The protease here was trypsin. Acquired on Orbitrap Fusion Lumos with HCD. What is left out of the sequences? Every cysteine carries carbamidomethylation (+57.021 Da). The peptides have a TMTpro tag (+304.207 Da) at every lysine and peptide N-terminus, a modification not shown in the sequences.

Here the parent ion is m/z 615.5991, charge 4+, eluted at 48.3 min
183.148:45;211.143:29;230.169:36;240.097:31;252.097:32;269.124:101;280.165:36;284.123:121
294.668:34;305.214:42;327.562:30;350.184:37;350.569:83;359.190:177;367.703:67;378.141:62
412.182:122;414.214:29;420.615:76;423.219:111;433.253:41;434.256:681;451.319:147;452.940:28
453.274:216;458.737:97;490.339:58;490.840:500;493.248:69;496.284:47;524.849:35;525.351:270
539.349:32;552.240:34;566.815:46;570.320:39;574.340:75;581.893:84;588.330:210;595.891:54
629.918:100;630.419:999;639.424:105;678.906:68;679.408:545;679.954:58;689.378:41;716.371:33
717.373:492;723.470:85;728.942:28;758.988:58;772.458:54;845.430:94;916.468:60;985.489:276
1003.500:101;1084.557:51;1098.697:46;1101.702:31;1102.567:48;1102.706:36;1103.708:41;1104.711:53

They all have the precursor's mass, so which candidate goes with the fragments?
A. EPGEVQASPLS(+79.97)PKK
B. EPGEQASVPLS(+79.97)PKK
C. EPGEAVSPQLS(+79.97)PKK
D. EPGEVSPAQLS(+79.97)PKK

It's B: EPGEQASVPLS(+79.97)PKK.

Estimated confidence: 99%
Matched peaks:
  183.15 PL-28 internal
  211.14 PL internal
  284.12 PGE internal
  305.21 tag ion
  327.56 y3^3+
  378.14 PLS(+79.97) internal
  412.18 PGEQ internal
  434.26 b1
  451.32 y1
  453.27 y6^3+
  490.84 y3^2+
  525.35 y4-98^2+
  570.32 b3-18
  574.34 y4^2+
  581.89 y5-98^2+
  588.33 b3
  630.42 y6-98^2+
  679.41 y6^2+
  679.95 y7-98^2+
  689.38 a4
  717.37 b4
  723.47 y8-98^2+
  728.94 y7^2+
  758.99 y9-98^2+
  772.46 y8^2+
  845.43 b5
  916.47 b6
  985.49 b7-18
  1003.50 b7
  1084.56 b8-18
  1102.57 b8